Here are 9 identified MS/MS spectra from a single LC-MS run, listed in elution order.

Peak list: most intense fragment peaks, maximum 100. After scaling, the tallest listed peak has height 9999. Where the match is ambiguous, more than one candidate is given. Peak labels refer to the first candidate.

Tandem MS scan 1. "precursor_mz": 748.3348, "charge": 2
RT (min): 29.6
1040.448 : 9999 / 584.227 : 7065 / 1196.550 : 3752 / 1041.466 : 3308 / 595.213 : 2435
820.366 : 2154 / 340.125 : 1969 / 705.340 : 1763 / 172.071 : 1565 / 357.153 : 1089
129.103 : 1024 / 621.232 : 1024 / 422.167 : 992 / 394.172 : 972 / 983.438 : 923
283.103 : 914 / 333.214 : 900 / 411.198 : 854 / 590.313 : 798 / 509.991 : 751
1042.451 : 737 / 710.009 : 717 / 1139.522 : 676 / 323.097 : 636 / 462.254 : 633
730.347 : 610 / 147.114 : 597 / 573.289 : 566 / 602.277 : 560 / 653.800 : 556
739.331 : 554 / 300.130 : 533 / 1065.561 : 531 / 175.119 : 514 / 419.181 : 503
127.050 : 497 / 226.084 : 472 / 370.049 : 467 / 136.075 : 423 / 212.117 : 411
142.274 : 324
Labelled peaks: y1-H2O 129.103, Y immonium 136.075, y1 147.114, y3 333.214, b2-NH3 340.125, b2 357.153, y4 462.254, y5-NH3 573.289, y5 590.313, y6 705.340, p-H2O++ 739.331, y7 820.366, y8 983.438, y9 1040.448, y10 1139.522
Peptide: [Acetyl]-QWVGYDDQESVK
Confidence: 99%
Mods: acetylation on the N-terminus
Explained intensity: 43%
Source protein: Chitinase-3-like protein 1 (CHI3L1, P36222)

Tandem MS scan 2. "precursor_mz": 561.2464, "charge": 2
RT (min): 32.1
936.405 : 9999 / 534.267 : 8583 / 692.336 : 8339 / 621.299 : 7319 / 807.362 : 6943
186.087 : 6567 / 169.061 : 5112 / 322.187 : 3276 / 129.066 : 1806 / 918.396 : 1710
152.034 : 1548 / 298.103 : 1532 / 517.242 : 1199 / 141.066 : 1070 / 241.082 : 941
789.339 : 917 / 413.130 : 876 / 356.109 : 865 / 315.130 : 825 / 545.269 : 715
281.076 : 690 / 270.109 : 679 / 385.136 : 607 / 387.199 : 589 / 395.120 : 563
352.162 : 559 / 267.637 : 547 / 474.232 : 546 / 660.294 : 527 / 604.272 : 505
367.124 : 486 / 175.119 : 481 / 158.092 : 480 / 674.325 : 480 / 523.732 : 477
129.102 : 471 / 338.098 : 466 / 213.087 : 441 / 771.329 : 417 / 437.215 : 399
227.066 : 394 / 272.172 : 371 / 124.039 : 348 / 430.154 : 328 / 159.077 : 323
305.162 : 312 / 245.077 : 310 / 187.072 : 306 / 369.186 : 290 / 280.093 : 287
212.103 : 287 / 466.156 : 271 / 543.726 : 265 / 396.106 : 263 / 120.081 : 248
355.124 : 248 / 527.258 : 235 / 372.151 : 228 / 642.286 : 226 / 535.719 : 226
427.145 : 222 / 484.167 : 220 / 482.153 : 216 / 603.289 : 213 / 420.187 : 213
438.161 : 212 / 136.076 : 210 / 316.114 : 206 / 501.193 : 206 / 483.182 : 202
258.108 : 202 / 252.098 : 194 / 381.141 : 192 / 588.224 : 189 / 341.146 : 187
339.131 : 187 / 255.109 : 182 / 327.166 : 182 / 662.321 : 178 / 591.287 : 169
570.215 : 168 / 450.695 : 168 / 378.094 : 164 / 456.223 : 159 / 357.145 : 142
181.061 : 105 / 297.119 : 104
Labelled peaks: F immonium 120.081, AS-H2O internal 141.066, a2 158.092, AS internal 159.077, b2-NH3 169.061, b2 186.087, DA internal 187.072, PD internal 213.087, ED-H2O internal 227.066, ED internal 245.077, QE internal 258.108, b3-H2O 297.119, b3-NH3 298.103, y2-NH3 305.162, b3 315.130, EDA internal 316.114, y2 322.187, PDR internal 369.186, b4-NH3 413.130, y3-NH3 420.187, b4 430.154, y3 437.215, SPDR internal 456.223, b5-H2O 483.182, b5-NH3 484.167, b5 501.193, y4-NH3 517.242, y9-H2O++ 523.732, y4 534.267, b6-H2O 570.215, b6 588.224, y5-H2O 603.289, y5-NH3 604.272, y5 621.299, y6-H2O 674.325, y6 692.336, y7 807.362, y8-H2O 918.396, y8 936.405
Peptide: GQEDASPDRF
Confidence: 99%
Mods: none
Explained intensity: 77%
Source protein: Chitinase-3-like protein 1 (CHI3L1, P36222)

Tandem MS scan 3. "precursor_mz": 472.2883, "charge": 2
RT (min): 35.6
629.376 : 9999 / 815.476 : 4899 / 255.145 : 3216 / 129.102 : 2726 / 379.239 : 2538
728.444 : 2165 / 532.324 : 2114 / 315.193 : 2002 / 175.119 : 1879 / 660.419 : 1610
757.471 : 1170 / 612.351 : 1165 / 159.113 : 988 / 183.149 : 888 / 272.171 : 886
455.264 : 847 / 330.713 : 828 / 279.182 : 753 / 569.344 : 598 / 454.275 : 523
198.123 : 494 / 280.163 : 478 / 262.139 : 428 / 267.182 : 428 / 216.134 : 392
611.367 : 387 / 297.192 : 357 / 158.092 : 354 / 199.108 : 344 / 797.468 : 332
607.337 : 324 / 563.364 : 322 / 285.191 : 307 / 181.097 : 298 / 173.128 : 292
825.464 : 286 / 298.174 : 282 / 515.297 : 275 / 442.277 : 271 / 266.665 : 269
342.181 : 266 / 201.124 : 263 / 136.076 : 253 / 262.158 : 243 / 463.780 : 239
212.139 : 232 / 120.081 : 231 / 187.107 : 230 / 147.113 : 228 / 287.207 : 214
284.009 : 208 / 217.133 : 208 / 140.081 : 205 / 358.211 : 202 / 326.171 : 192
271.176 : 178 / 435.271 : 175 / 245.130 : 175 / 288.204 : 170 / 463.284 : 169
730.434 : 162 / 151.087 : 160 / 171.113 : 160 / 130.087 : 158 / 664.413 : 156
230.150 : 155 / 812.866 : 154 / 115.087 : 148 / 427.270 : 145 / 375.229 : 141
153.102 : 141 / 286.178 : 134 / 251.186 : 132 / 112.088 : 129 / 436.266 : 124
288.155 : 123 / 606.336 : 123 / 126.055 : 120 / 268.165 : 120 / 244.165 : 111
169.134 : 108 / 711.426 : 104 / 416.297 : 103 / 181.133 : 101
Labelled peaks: R-NH3 immonium 112.088, F immonium 120.081, y1-NH3 158.092, SV-CO internal 159.113, y1 175.119, SV internal 187.107, b2-H2O 198.123, b2-NH3 199.108, b2 216.134, PF-CO internal 217.133, PF internal 245.130, y4++ 266.665, y2-NH3 271.176, a3 287.207, y2 288.204, b3-H2O 297.192, b3-NH3 298.174, y5++ 315.193, PPF internal 342.181, PFL internal 358.211, y3 435.271, PPFL internal 455.264, p-H2O++ 463.284, p-NH3++ 463.780, y4-NH3 515.297, y4 532.324, y5-NH3 612.351, y5 629.376, y6 728.444, y7-H2O 797.468, y7 815.476
Peptide: KSVPPFLR
Confidence: 99%
Mods: none
Explained intensity: 56%
Source protein: Chitinase-3-like protein 1 (CHI3L1, P36222)

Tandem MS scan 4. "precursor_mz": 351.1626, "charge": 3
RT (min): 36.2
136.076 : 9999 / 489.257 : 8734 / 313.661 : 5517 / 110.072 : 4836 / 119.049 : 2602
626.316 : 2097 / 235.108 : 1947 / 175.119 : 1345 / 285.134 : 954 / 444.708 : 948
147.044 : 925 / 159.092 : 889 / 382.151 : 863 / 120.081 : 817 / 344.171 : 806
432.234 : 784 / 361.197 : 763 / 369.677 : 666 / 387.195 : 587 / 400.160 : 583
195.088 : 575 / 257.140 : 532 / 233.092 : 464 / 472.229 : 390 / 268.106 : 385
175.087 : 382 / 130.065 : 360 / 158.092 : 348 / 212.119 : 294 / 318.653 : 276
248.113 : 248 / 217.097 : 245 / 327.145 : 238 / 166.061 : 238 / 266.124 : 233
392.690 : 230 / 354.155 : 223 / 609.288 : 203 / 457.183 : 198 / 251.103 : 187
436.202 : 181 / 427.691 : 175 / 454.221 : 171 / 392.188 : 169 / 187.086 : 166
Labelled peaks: H immonium 110.072, F immonium 120.081, Y immonium 136.076, y1-NH3 158.092, W immonium 159.092, y1 175.119, HG internal 195.088, a2 251.103, FH-CO internal 257.140, HGA internal 266.124, FH internal 285.134, y5++ 313.661, y2-NH3 344.171, y2 361.197, y6++ 387.195, DFH internal 400.160, y3 432.234, y7++ 444.708, DFHG internal 457.183, y4-NH3 472.229, y4 489.257, y5-NH3 609.288, y5 626.316
Peptide: YDFHGAWR
Confidence: 99%
Mods: none
Explained intensity: 79%
Source protein: Chitinase-3-like protein 1 (CHI3L1, P36222)

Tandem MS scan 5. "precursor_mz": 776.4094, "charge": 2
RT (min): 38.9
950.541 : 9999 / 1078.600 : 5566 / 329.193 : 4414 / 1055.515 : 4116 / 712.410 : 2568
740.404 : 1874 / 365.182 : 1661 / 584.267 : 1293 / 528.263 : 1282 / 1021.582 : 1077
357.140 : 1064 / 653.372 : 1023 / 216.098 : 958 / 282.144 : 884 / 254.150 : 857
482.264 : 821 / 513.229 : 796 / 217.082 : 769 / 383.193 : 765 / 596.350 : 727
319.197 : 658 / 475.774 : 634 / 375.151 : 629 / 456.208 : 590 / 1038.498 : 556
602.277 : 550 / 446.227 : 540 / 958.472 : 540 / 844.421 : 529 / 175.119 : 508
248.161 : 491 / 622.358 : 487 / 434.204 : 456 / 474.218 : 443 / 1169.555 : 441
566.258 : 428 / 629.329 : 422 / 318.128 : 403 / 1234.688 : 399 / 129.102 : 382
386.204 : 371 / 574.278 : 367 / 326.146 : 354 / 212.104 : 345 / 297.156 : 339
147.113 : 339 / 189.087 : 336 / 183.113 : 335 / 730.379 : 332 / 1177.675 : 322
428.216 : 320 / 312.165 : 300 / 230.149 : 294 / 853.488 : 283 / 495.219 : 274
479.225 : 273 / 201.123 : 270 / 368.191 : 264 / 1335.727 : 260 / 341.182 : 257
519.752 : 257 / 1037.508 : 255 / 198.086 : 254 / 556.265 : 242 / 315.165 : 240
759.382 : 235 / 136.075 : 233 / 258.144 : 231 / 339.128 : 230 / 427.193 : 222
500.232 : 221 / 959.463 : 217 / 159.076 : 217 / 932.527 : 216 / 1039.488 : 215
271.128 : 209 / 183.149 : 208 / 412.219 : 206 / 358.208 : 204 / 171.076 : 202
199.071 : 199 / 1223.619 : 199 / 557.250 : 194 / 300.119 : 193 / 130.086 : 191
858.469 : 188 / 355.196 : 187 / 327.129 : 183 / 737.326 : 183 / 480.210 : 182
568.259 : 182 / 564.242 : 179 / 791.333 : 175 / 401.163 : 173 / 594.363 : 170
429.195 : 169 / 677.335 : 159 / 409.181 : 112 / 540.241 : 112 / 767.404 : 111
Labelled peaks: TG internal 159.076, y1 175.119, IS-H2O internal 183.113, a2 189.087, b2-H2O 199.071, IS internal 201.123, GPG internal 212.104, b2 217.082, TGV internal 258.144, b3-H2O 300.119, y3-NH3 312.165, TGVG internal 315.165, b3 318.128, y3 329.193, PISG internal 355.196, b4-H2O 357.140, b4 375.151, a5 446.227, b5-H2O 456.208, b5 474.218, y10++ 475.774, b6-H2O 513.229, a7 574.278, b7-H2O 584.267, y6 596.350, b7 602.277, y7 653.372, y8 740.404, p-H2O++ 767.404, y9 853.488, y10-H2O 932.527, y10 950.541, y11 1021.582, y12 1078.600, y13 1177.675, b14 1223.619, y14 1234.688, y15 1335.727
Peptide: SETGVGAPISGPGIPGR
Confidence: 99%
Mods: none
Explained intensity: 57%
Source protein: Chitinase-3-like protein 1 (CHI3L1, P36222)

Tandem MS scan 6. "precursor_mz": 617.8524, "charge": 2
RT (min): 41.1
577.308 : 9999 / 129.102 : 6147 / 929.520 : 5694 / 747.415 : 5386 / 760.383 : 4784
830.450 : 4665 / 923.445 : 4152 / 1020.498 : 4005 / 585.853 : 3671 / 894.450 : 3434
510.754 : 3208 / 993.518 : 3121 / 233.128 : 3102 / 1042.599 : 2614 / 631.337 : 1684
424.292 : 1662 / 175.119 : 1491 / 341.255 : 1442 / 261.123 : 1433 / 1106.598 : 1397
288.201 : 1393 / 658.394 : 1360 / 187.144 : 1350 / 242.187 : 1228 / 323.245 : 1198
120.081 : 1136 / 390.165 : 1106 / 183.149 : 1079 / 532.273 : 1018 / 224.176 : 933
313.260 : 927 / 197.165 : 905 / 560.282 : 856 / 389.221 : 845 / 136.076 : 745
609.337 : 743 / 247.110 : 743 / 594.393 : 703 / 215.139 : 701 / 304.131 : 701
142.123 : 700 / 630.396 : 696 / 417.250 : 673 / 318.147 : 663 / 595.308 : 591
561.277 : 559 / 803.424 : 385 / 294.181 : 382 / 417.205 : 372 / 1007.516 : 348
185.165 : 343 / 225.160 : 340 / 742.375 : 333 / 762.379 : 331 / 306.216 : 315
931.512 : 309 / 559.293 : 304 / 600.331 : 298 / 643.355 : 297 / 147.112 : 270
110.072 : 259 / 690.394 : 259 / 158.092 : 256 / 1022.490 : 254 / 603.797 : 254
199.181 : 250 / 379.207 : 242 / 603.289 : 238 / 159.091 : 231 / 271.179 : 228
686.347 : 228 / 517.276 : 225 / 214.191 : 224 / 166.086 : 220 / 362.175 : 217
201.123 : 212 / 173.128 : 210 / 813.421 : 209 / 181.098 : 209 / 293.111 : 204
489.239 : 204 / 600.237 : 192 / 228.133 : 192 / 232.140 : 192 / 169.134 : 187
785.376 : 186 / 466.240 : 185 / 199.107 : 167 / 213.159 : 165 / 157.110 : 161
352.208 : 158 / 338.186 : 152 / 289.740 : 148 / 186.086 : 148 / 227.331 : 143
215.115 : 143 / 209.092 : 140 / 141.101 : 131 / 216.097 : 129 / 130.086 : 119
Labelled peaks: F immonium 120.081, y1-H2O 157.110, y1-NH3 158.092, y1 175.119, a2 214.191, y2-NH3 215.115, b2-H2O 224.176, b2-NH3 225.160, y2 232.140, b2 242.187, VM[Oxidation]G internal 304.131, a3 313.260, M[Oxidation]GI internal 318.147, b3-H2O 323.245, b3 341.255, y3 379.207, b4-CH4SO 424.292, y5-H2O 559.293, y5-NH3 560.282, y5 577.308, p-CH4SO++ 585.853, b6-CH4SO 594.393, p-NH3++ 609.337, a6 630.396, b6 658.394, y6 690.394, y7 747.415, y8-CH4SO 830.450, y8 894.450, y9-CH4SO 929.520, y9 993.518, y10-CH4SO 1042.599, y10 1106.598
Peptide: KLVM[Oxidation]GIPTFGR
Confidence: 99%
Mods: oxidation on M4
Explained intensity: 53%
Source protein: Chitinase-3-like protein 1 (CHI3L1, P36222)

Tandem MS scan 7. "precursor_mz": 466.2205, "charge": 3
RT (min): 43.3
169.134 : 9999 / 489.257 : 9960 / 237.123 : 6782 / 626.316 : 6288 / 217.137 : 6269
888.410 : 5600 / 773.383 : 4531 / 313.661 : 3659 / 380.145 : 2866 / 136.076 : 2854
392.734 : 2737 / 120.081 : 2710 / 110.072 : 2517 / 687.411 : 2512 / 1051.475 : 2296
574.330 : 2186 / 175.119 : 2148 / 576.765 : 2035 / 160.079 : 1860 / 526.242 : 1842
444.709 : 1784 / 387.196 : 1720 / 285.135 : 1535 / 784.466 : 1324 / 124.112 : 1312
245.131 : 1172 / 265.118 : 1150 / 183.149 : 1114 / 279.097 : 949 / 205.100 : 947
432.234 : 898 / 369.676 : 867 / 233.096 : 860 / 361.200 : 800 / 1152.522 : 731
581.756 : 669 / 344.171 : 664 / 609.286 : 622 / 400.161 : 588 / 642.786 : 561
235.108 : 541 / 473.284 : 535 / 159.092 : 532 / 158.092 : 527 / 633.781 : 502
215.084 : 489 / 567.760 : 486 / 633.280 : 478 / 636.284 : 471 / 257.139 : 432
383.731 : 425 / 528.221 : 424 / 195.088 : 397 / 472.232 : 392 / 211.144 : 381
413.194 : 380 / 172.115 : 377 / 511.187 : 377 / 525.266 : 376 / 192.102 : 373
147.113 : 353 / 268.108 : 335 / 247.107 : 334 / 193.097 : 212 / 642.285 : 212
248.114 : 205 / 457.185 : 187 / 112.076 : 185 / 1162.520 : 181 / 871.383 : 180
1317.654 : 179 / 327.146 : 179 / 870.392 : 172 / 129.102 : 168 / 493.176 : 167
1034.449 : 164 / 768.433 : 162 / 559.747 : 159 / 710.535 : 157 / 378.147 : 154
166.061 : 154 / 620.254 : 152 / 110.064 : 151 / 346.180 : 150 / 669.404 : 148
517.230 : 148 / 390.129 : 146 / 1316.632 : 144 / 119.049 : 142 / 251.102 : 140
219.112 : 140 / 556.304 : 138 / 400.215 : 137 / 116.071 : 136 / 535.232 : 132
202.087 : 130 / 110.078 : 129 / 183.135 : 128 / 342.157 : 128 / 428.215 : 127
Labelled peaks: H immonium 110.072, F immonium 120.081, Y immonium 136.076, y1-NH3 158.092, W immonium 159.092, y1 175.119, HG internal 195.088, MT-CO internal 205.100, MT-H2O internal 215.084, a2 217.137, MT internal 233.096, TY-CO internal 237.123, b2 245.131, TY-H2O internal 247.107, YD-CO internal 251.102, FH-CO internal 257.139, TY internal 265.118, YD internal 279.097, FH internal 285.135, y5++ 313.661, FHG internal 342.157, y2-NH3 344.171, b3 346.180, y2 361.200, TYD internal 380.145, y6++ 387.196, DFH internal 400.161, FHGA internal 413.194, y3 432.234, y7++ 444.709, DFHG internal 457.185, y4-NH3 472.232, y4 489.257, MTYD internal 511.187, y8-H2O++ 517.230, y8++ 526.242, y9-H2O++ 567.760, y9++ 576.765, y5-NH3 609.286, y5 626.316, y10-H2O++ 633.280, y10-H2O++ isotope 633.781, y10++ 642.285, y6 773.383, y7-NH3 871.383, y7 888.410, y8-NH3 1034.449, y8 1051.475, y9 1152.522
Peptide: IMTYDFHGAWR
Confidence: 99%
Mods: none
Explained intensity: 71%
Source protein: Chitinase-3-like protein 1 (CHI3L1, P36222)

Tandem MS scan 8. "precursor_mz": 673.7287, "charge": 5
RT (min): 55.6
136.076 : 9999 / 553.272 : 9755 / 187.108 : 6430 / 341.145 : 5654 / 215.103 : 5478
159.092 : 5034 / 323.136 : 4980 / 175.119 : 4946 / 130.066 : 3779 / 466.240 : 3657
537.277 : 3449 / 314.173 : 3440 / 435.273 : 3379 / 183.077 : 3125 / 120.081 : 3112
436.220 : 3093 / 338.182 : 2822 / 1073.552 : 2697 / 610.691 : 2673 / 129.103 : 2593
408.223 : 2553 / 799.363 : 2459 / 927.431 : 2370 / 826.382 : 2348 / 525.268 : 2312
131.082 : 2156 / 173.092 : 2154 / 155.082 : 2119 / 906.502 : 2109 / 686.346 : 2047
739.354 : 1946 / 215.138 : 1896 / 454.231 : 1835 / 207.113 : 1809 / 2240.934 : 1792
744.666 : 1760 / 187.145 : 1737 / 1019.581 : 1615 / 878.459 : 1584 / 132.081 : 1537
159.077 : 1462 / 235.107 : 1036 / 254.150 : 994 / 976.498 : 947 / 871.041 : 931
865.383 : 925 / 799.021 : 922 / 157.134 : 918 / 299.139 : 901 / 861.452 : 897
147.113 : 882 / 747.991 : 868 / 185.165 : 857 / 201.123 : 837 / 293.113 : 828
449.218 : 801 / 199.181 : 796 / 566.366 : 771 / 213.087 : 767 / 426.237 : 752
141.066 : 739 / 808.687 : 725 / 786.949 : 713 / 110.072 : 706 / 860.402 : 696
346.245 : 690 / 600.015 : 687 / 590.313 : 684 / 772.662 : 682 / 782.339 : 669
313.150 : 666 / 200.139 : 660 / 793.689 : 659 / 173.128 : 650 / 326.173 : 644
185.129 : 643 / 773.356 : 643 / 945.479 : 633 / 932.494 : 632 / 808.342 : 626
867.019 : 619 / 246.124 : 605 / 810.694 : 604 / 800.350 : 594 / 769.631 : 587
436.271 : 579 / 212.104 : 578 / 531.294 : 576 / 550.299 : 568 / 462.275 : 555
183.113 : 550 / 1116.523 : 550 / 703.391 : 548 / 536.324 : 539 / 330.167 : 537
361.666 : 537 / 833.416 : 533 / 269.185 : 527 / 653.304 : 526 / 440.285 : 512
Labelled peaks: F immonium 120.081, Y immonium 136.076, W immonium 159.092, y1 175.119, y2 338.182, y5-NH3++ 361.666, y3-NH3 449.218, y3 466.240, y4 553.272, y5 739.354, y18+++ 799.021, y6 826.382, y7 927.431
Peptide: GFVVLVLLQ[Deamidated]C[Carbamidomethyl]C[Carbamidomethyl]SAYKLVC[Carbamidomethyl]YYTSWSQYR
Confidence: 85%
Lower-ranked matches: GFVVLVLLQC[Carbamidomethyl]C[Carbamidomethyl]SAYKLVC[Carbamidomethyl]YYTSWSQYR at M+1 (5%)
Either deamidation, or the instrument picked a heavier isotope.
Mods: deamidation on Q9, carbamidomethylation on C10, carbamidomethylation on C11 and carbamidomethylation on C18
Explained intensity: 28%
Source protein: Chitinase-3-like protein 1 (CHI3L1, P36222)

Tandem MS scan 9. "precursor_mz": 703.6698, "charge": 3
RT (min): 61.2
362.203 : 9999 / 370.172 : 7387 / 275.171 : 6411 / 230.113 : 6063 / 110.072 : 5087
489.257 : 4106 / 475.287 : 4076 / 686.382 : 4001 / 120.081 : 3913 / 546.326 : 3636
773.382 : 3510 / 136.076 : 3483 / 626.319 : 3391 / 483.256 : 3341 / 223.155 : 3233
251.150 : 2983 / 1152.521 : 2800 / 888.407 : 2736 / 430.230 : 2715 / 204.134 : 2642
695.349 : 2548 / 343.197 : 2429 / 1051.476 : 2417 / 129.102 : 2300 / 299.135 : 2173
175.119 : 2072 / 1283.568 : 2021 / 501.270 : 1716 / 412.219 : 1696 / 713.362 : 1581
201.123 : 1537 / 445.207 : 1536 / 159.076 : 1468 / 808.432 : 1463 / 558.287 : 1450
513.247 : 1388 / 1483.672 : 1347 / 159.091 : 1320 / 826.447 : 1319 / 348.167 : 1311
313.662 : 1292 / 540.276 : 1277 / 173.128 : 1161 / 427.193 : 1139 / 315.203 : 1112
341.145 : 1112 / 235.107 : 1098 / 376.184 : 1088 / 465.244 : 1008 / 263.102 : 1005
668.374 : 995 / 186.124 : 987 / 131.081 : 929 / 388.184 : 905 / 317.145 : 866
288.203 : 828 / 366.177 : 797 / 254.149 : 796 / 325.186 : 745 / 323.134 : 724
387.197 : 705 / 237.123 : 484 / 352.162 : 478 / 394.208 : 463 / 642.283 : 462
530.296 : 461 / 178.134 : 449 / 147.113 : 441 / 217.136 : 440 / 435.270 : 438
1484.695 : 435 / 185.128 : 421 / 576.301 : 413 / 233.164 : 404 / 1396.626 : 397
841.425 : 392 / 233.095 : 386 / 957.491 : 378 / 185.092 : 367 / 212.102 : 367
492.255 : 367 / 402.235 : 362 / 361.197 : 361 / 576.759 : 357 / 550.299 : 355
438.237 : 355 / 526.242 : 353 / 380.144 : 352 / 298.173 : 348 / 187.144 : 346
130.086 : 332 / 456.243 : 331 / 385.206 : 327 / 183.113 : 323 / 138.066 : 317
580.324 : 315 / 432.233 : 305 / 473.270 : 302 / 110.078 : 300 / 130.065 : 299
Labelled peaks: H immonium 110.072, F immonium 120.081, Y immonium 136.076, W immonium 159.091, y1 175.119, a2 223.155, b2 251.150, y5++ 313.662, b3-H2O 348.167, y2 361.197, b3 366.177, LDF internal 376.184, TYD internal 380.144, y6++ 387.197, y3 432.233, y4 489.257, b4 513.247, y8++ 526.242, y9++ 576.759, b5 626.319, y10++ 642.283, b6-H2O 695.349, b6 713.362, y6 773.382, b7-H2O 808.432, b7 826.447, y7 888.407, b8 957.491, y8 1051.476, y9 1152.521, y10 1283.568, y11 1396.626, b12 1483.672
Peptide: HLDFISIMTYDFHGAWR
Confidence: 99%
Mods: none
Explained intensity: 39%
Source protein: Chitinase-3-like protein 1 (CHI3L1, P36222)

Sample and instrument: Sample from Homo sapiens. Precursors were fragmented using HCD.